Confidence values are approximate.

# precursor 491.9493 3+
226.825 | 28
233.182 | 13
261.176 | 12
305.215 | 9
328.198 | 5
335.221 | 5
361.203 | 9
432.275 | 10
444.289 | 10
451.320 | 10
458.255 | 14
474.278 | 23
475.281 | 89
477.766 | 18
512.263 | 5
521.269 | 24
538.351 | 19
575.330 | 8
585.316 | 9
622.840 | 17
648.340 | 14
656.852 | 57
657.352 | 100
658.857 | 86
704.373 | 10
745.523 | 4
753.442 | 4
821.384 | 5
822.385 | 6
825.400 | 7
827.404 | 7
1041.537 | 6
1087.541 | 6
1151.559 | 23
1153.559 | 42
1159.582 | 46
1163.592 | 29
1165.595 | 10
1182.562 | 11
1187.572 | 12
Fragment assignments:
- y1 +K[TMTpro], 451.320
- y2 +S, 538.351
- y4 +SQ, 753.442
- b3++ +[TMTpro]-RME, 361.203
- b6++ +SQS, 512.263
- b2-NH3, 575.330
- b3-NH3, 704.373
- intact tag, 305.215
Possible peptides:
1) [TMTpro]-RMESQSK[TMTpro]	fairly high, 90%
Calculated mass: 1472.8266 Da
Matched intensity: 9%
Order not shown by the fragments: R1-E3, S4-Q5

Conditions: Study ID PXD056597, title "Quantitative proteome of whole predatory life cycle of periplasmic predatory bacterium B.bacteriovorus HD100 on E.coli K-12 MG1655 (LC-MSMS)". Sample: Bdellovibrio bacteriovorus HD100. The peptides come from proteins digested with trypsin. Source instrument: Orbitrap Fusion Lumos.